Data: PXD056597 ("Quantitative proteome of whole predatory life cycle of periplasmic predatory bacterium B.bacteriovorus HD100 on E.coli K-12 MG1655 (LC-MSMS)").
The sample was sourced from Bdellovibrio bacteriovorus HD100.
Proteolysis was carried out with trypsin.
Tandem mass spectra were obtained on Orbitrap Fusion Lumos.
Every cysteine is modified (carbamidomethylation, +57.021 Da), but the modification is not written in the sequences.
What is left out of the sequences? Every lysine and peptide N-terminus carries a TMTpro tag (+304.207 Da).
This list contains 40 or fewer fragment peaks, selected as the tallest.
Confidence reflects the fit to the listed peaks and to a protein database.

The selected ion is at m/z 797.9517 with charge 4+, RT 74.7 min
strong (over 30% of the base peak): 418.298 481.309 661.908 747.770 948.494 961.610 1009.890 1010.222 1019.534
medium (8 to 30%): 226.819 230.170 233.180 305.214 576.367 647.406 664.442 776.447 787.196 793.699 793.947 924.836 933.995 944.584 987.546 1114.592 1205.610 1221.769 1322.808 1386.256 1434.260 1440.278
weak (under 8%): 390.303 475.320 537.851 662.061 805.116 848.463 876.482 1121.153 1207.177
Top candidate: LGTAEGDAWNKDTFIPTVGKR
Estimated probability: 99%
Precursor mass error: -1.1 ppm
Intensity explained: 68%
From protein: Malate dehydrogenase (mdh, P61973)
Residues: 216-236
Protein's organism: Bdellovibrio bacteriovorus
Residues whose order the peaks leave open: G6-D7, N10-K11, P16-V18, G19-R21
Labelled peaks: 664.442 y3; 961.610 y6; 481.309 y6^2+; 537.851 y7^2+; 1221.769 y8; 1322.808 y9; 661.908 y9^2+; 662.061 y12^3+; 1121.153 y14^2+; 747.770 y14^3+; 1207.177 y16^2+; 805.116 y16^3+; 1386.256 y20^2+; 418.298 b1; 475.320 b2; 576.367 b3; 647.406 b4; 776.447 b5; 948.494 b7; 1019.534 b8; 1205.610 b9; 876.482 b11^2+; 933.995 b12^2+; 1114.592 b15^2+; 944.584 y6-NH3; 390.303 a1; 793.699 p-NH3^4+; 848.463 WNKD internal; 305.214 cleaved tag; 793.947 p-NH3^4+ isotope